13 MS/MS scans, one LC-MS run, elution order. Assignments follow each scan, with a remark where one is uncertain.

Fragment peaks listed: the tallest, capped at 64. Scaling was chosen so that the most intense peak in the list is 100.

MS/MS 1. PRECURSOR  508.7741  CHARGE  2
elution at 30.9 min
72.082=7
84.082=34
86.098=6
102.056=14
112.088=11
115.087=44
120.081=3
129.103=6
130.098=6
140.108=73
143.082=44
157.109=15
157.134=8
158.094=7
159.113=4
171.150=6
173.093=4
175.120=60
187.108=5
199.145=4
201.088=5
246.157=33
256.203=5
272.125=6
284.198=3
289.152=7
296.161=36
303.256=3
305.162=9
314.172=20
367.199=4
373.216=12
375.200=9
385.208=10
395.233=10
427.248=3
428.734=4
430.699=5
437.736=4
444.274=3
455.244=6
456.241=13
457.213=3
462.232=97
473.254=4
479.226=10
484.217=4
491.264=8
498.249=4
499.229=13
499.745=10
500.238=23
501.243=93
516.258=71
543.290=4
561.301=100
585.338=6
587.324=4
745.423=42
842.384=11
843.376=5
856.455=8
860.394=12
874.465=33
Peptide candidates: {"AAEK[+56.0262]VSEAR": "fairly high"}
Explained intensity: 58% | Protein match: V-type proton ATPase subunit G 1 (ATP6V1G1, O75348) | Protein positions: 18-26
Interpreted peaks: y5 (561.301); y4 (462.232); y1 (175.120); b2 (143.082); a2 (115.087); y6 (745.423); EK[+56.0262]-18 internal (296.161); y2 (246.157); y7 (874.465); EK[+56.0262] internal (314.172); y1-18 (157.109); Imm-E (102.056); y6^2 (373.216); Imm-R-17 (112.088); AEK[+56.0262] internal (385.208); y3 (375.200); y7-18 (856.455); y1-17 (158.094); Imm-V (72.082); b3 (272.125); K[+56.0262]V-28 internal (256.203); AE internal (201.088); VS internal (187.108); y7^2 (437.736); y5-18 (543.290); AEK[+56.0262]-18 internal (367.199); y8^2 (473.254); AE-28 internal (173.093); VS-28 internal (159.113); y7-18^2 (428.734); K[+56.0262]V internal (284.198)

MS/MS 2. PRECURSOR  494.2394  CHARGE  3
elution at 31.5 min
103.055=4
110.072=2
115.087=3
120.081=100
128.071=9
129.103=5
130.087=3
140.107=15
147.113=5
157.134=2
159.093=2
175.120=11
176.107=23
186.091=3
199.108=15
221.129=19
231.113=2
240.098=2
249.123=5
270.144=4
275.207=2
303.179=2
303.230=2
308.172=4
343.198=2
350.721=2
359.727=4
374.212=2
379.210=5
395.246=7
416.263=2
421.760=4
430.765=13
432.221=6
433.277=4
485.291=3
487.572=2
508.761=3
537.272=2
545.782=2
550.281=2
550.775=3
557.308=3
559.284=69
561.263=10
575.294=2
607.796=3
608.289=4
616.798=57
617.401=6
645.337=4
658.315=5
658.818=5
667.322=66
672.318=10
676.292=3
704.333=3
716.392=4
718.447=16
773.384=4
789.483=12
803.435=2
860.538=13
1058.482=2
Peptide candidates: {"FTDTRK[+56.0262]DEQER": "fairly high"}
Explained intensity: 61% | Protein match: Elongation factor 2 (EEF2, P13639) | Protein positions: 56-66
Interpreted peaks: Imm-F (120.081); y8^2 (559.284); y10^2 (667.322); y9^2 (616.798); a2 (221.129); y1 (175.120); y4 (561.263); y3 (432.221); y10-18^2+i (658.818); y10-18^2 (658.315); b2 (249.123); y9-17^2 (608.289); y5 (676.292); y9-18^2 (607.796); y8-17^2 (550.775); DTRK[+56.0262] internal (557.308); y7^2 (508.761); y8-18^2 (550.281); b2-18 (231.113)

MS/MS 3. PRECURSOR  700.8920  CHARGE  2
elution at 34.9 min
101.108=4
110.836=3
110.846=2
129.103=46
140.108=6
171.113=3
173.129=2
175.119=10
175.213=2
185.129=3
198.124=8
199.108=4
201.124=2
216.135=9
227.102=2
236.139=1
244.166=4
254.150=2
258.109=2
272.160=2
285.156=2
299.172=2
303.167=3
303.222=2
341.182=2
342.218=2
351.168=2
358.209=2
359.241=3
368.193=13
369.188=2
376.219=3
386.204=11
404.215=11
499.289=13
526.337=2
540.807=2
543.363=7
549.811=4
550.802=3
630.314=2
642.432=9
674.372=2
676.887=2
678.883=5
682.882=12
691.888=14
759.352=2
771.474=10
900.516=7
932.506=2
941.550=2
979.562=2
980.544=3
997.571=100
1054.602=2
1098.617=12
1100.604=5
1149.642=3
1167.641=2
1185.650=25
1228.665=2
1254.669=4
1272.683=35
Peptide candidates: {"SVASREEVAIK[+56.0262]R": "low"}
Interpreted peaks: p-18^2 (691.888); y1 (175.119); y6 (771.474); y5 (642.432); y7 (900.516); y4 (543.363); y2 (359.241); y2-17 (342.218); y4-17 (526.337)

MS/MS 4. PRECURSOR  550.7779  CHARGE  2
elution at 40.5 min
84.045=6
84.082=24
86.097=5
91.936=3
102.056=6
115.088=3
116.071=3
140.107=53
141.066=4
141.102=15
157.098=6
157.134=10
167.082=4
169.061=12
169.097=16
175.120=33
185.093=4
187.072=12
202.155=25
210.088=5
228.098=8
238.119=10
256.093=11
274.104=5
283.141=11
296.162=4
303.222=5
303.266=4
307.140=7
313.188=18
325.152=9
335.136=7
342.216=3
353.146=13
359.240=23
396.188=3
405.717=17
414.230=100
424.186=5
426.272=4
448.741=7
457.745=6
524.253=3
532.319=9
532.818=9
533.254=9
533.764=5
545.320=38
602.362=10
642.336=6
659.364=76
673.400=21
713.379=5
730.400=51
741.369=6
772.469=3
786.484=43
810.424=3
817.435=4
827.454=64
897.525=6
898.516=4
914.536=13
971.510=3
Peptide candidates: {"EGSPANWK[+56.0262]R": "fairly high"}
Explained intensity: 61% | Protein match: Actin-like protein 6A (ACTL6A, O96019) | Protein positions: 231-239
Interpreted peaks: y6^2 (414.230); y4 (659.364); y6 (827.454); y5 (730.400); y3 (545.320); y1 (175.120); y2 (359.240); y6-17^2 (405.717); PA internal (169.097); PA-28 internal (141.102); b4-18 (353.146); b2 (187.072); b2-18 (169.061); PAN internal (283.141); b3-18 (256.093); y7-18^2 (448.741); y7^2 (457.745); y4-17 (642.336); Imm-E-18 (84.045); a1 (102.056); SP-28 internal (157.098); b5-18 (424.186); y5-17 (713.379); b3 (274.104); SP internal (185.093); SP-18 internal (167.082); y6-17 (810.424); y2-17 (342.216); y8 (971.510)

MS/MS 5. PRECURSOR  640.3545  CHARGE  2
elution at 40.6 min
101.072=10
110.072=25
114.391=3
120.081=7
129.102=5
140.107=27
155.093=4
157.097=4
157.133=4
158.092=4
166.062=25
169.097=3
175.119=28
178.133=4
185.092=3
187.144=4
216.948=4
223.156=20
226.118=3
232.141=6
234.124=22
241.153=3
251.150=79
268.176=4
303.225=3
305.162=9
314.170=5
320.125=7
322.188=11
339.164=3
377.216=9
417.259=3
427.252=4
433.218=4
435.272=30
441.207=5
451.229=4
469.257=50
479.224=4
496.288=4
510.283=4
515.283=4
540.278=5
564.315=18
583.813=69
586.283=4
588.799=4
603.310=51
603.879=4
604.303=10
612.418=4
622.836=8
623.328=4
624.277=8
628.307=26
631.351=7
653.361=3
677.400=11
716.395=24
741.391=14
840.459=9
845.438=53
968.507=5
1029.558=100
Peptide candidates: {"LHK[+56.0262]EIPETTR": "fairly high"}
Explained intensity: 62% | Protein match: U4/U6 small nuclear ribonucleoprotein Prp4 (PRPF4, O43172) | Protein positions: 198-207
Interpreted peaks: y8 (1029.558); b2 (251.150); y9^2 (583.813); y7 (845.438); y5 (603.310); b3 (435.272); y1 (175.119); Imm-H (110.072); y6 (716.395); a2 (223.156); b4 (564.315); b5 (677.400); HK[+56.0262] internal (322.188); y3 (377.216); p-18^2 (631.351); K[+56.0262]E internal (314.170); y5-17 (586.283); y1-17 (158.092); y8^2 (515.283); HK[+56.0262]E internal (451.229); K[+56.0262]EI internal (427.252); HK[+56.0262]E-18 internal (433.218); b3-18 (417.259)

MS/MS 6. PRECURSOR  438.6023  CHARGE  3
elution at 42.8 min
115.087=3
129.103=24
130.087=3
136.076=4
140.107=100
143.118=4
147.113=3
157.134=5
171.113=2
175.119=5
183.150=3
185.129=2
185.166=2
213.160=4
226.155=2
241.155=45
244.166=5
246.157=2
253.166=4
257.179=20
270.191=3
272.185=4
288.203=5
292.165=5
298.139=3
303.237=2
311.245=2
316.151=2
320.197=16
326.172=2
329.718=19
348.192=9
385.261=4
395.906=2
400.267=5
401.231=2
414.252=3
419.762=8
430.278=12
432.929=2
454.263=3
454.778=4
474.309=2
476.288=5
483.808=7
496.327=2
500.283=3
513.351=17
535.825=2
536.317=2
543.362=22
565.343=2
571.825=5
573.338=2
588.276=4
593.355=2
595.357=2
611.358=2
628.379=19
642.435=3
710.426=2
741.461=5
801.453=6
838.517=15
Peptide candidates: {"K[+56.0262]YKPLDLRPK": "medium", "[+56.0262]-KYKPLDLRPK": "very low"}
Same sequence; the site is what is uncertain.
Protein match: Large ribosomal subunit protein uL29 (RPL35, P42766) | Protein positions: 77-86
Interpreted peaks for the leading candidate: y1-18 (129.103); y4^2 (257.179); y5 (628.379); y4 (513.351); a2 (320.197); y7 (838.517); b2 (348.192); y7^2 (419.762); y8^2 (483.808); b6 (801.453); y3 (400.267); y2 (244.166); b3 (476.288); y6 (741.461); a1 (157.134); Imm-Y (136.076); y1 (147.113); y1-17 (130.087); KPLD internal (454.263); y2-18 (226.155); PLD internal (326.172); b4 (573.338); y9^2 (565.343); b6^2 (401.231); b8^2 (535.825); y5-17 (611.358); p-17^3 (432.929); PLDLR internal (595.357); y4-17 (496.327)

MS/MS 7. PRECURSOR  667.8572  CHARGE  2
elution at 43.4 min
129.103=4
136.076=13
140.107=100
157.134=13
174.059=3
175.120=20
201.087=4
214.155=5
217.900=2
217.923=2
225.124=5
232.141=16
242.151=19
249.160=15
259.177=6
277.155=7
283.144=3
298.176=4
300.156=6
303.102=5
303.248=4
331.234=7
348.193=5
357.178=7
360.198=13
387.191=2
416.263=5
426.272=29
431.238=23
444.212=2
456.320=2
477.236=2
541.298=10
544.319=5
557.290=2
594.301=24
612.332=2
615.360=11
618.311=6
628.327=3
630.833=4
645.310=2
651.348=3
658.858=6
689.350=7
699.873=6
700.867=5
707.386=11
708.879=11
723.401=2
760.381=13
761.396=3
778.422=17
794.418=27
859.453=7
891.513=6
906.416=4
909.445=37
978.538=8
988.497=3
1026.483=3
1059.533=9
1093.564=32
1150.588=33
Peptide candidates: {"K[+56.0262]GK[+56.0262]DSLYAQGR": "medium", "[+56.0262]-KGK[+56.0262]DSLYAQGR": "very low"}
Same sequence; the site is what is uncertain.
Protein match: Ribosomal protein eL42-like (RPL36AL, Q969Q0) | Protein positions: 28-38
Interpreted peaks for the leading candidate: y8 (909.445); y10 (1150.588); y9 (1093.564); b3 (426.272); y7 (794.418); y5 (594.301); y4 (431.238); y1 (175.120); b2 (242.151); y2 (232.141); LY-28 internal (249.160); a1 (157.134); Imm-Y (136.076); y3 (360.198); y6 (707.386); b4 (541.298); LY internal (277.155); GK[+56.0262]D internal (357.178); K[+56.0262]D internal (300.156); p-18^2 (658.858); a2 (214.155); LYA internal (348.193); b2-17 (225.124); b5 (628.327); K[+56.0262]DS internal (387.191); b6-18 (723.401); GK[+56.0262]DS internal (444.212)

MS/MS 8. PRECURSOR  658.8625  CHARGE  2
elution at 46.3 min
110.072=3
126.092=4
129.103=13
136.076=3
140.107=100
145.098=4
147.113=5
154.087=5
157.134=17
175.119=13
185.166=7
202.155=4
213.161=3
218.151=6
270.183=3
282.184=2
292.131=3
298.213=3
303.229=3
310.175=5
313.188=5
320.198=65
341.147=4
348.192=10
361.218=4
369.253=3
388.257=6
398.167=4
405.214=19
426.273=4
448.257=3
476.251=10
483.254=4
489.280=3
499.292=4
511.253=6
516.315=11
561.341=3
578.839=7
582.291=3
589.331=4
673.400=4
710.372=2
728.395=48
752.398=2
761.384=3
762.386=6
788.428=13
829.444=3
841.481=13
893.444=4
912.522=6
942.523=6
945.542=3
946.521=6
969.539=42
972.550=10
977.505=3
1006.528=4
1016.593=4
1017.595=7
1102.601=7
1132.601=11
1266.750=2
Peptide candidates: {"K[+56.0262]YGALPDQGIAK": "fairly high"}
Explained intensity: 54% | Protein match: Immunoglobulin-binding protein 1 (IGBP1, P78318) | Protein positions: 276-287
Interpreted peaks: a2 (320.198); y7 (728.395); y10 (969.539); b3 (405.214); a1 (157.134); y8 (841.481); y1-18 (129.103); y11 (1132.601); y5 (516.315); b2 (348.192); b4 (476.251); y9 (912.522); y4 (388.257); y2 (218.151); PDQGI internal (511.253); y1 (147.113); PDQG internal (398.167); y5-17 (499.292); PDQ internal (341.147); b5 (589.331); a5 (561.341); Imm-Y (136.076); PDQGIA internal (582.291); YGA internal (292.131); a4 (448.257); ALP internal (282.184)

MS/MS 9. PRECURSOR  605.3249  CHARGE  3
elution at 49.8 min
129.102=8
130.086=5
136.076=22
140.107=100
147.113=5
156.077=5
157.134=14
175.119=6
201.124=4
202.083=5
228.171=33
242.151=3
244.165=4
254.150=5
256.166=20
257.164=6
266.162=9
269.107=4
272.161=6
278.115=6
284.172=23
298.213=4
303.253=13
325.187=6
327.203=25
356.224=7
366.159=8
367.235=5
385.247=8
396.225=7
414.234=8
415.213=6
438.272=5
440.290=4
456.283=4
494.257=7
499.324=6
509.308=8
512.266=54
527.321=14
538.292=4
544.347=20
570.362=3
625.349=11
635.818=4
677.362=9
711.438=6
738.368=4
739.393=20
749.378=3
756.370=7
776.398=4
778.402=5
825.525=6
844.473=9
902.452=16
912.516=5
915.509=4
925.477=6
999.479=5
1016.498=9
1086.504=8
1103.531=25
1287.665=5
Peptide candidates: {"[+56.0262]-KAASLK[+56.0262]SNYNLPMHK": "medium", "K[+56.0262]AASLK[+56.0262]SNYNLPMHK": "very low"}
Same sequence; the site is what is uncertain.
Protein match: Large ribosomal subunit protein uL4 (RPL4, P36578) | Protein positions: 269-283
Interpreted peaks for the leading candidate: y4 (512.266); a2 (228.171); y9 (1103.531); b3 (327.203); y2 (284.172); Imm-Y (136.076); b2 (256.166); y6 (739.393); y7 (902.452); b5 (527.321); a1 (157.134); y5 (625.349); y8 (1016.498); y2-18 (266.162); y1-18 (129.102); b4 (414.234); PMH internal (366.159); b5-18 (509.308); y9-17 (1086.504); SLK[+56.0262] internal (385.247); b6^2 (356.224); y4-18 (494.257); b4-18 (396.225); y3 (415.213); NY internal (278.115); K[+56.0262]S internal (272.161); a5 (499.324); NLP internal (325.187); b6 (711.438); y1 (147.113); K[+56.0262]S-18 internal (254.150); SLK[+56.0262]-18 internal (367.235); SN internal (202.083); y1-17 (130.086); b8 (912.516); y8-17 (999.479); y10-17^2 (635.818); K[+56.0262]S-28 internal (244.165); SL internal (201.124); ASLK[+56.0262] internal (456.283); LK[+56.0262] internal (298.213); MH internal (269.107); b9^2 (538.292)

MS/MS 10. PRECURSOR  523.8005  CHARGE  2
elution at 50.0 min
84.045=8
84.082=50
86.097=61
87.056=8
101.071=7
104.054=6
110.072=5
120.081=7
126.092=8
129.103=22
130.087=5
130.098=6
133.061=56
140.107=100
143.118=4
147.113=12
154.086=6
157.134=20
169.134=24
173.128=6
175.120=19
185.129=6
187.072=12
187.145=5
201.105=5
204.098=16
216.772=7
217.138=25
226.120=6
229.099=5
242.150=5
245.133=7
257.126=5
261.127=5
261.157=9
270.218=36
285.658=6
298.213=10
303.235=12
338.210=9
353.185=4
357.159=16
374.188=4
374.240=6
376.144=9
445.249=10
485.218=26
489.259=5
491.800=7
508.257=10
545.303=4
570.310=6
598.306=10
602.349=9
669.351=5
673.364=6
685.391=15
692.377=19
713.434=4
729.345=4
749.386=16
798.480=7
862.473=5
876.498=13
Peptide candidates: {"K[+56.0262]LM[+15.9949]LDLNK": "medium"}
Interpreted peaks: Imm-L/I (86.097); Imm-K-17 (84.082); a2 (270.218); y1-18 (129.103); a1 (157.134); y6 (749.386); y6-64 (685.391); y1 (147.113); b3 (445.249); b2 (298.213); y2 (261.157); y5 (602.349); Imm-N (87.056); y4^2 (245.133); p-64^2 (491.800); y3 (374.240); b5 (673.364); Imm-M (104.054); y1-17 (130.087); y7 (862.473); y4 (489.259)

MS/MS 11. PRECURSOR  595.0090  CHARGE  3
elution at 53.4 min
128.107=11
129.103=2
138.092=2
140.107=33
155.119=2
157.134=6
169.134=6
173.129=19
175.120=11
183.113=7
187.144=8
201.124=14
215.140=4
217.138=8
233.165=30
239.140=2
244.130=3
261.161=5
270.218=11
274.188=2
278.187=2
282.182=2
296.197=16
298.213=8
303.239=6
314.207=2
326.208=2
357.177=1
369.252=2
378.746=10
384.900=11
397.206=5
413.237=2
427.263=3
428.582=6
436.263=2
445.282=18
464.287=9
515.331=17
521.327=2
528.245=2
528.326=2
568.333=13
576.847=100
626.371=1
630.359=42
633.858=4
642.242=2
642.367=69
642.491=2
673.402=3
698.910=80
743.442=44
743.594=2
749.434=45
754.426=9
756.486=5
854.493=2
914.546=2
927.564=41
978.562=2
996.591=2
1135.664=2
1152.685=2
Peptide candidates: unassigned

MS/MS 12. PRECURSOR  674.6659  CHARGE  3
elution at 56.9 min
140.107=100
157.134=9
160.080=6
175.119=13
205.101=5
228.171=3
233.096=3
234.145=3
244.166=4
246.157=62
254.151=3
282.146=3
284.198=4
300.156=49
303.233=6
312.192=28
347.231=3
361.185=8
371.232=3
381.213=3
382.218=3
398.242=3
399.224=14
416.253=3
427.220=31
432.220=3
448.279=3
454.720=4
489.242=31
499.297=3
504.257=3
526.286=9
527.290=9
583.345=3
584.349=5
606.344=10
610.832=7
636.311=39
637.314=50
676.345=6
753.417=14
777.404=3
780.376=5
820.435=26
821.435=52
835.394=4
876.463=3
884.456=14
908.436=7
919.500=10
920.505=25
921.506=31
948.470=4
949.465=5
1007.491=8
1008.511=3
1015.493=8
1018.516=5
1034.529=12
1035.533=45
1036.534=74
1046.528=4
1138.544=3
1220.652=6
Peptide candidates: {"MTPHEK[+56.0262]QVMMFSATLSK": "very low"}
Interpreted peaks: y7 (753.417); y8 (884.456); y6 (606.344); y9 (1015.493); b8 (1007.491); b7 (908.436); a2 (205.101); b6 (780.376); b7^2 (454.720); y2 (234.145); b2 (233.096); b9 (1138.544); b8^2 (504.257); y4 (448.279); y3 (347.231)

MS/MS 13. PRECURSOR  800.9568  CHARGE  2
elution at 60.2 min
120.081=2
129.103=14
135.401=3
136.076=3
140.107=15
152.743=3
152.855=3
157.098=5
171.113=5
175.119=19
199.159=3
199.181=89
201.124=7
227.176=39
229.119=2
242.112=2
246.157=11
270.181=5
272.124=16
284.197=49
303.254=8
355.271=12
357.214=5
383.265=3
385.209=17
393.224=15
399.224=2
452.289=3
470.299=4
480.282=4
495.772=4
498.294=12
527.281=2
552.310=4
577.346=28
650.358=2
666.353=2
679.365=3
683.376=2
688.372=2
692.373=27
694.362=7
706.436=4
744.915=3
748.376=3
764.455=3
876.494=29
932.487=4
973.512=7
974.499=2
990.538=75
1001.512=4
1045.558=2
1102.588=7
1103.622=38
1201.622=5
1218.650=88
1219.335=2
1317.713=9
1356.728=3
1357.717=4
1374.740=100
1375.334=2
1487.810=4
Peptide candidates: {"IIGVDINK[+56.0262]DK[+56.0262]FAR": "fairly high"}
Explained intensity: 88% | Protein match: Alcohol dehydrogenase class-3 (ADH5, P11766) | Protein positions: 219-231
Interpreted peaks: y11 (1374.740); a2 (199.181); y9 (1218.650); y7 (990.538); b3 (284.197); b2 (227.176); y8 (1103.622); y6 (876.494); y4 (577.346); y5 (692.373); y1 (175.119); IGVD internal (385.209); GVD internal (272.124); y3 (393.224); GV-28 internal (129.103); b5 (498.294); a4 (355.271); y2 (246.157); y10 (1317.713); DI-28 internal (201.124); y7-17 (973.512); GV internal (157.098); y9-17 (1201.622); IG internal (171.113); IGV internal (270.181); y7^2 (495.772); y11-17 (1357.717); a5 (470.299); y12 (1487.810); b5-18 (480.282); y8^2 (552.310); b4 (383.265); y11-18 (1356.728); y11-17^2 (679.365); DI internal (229.119); y10-18^2 (650.358); DINK[+56.0262] internal (527.281); Imm-F (120.081)

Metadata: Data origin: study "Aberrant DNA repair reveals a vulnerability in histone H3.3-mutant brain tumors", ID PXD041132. Organism: Homo sapiens. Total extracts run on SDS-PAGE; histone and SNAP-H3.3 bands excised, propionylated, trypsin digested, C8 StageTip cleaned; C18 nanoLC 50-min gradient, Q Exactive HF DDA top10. Enzymatic digestion was performed using trypsin. Measured on Q Exactive HF (HCD).